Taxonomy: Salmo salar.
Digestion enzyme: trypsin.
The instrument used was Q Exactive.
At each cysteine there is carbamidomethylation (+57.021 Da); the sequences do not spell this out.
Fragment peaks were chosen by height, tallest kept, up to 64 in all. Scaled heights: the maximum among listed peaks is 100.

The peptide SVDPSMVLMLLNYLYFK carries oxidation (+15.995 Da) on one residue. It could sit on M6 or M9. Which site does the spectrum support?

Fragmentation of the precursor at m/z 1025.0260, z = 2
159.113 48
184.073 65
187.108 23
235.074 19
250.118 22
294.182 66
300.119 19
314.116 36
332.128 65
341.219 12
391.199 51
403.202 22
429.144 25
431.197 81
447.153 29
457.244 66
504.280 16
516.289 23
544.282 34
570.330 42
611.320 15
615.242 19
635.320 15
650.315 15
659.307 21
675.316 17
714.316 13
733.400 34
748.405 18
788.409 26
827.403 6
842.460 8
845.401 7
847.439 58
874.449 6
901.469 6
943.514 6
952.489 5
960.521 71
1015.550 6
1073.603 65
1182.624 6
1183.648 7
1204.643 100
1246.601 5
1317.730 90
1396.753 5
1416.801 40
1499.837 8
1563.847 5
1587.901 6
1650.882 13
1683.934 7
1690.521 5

The observation of y9 at 1204.643, y10 at 1317.730 and y11 at 1416.801 is consistent with M6 and inconsistent with M9. SVDPSM(+15.99)VLMLLNYLYFK, modified at M6.

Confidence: 99%
Ion assignments: 159.113 a2; 187.108 b2; 235.074 internal-SM(+15.99); 294.182 y2; 300.119 internal-DPS; 314.116 internal-PSM(+15.99)-18; 332.128 internal-PSM(+15.99); 341.219 internal-LLN; 391.199 internal-LNY; 431.197 internal-PSM(+15.99)V; 447.153 internal-DPSM(+15.99); 457.244 y3; 504.280 internal-LLNY; 544.282 internal-PSM(+15.99)VL; 570.330 y4; 615.242 b6-18; 714.316 b7-18; 733.400 y5; 827.403 b8-18; 845.401 b8; 847.439 y6; 960.521 y7; 1073.603 y8; 1204.643 y9; 1317.730 y10; 1416.801 y11; 1499.837 y12-64; 1563.847 y12; 1650.882 y13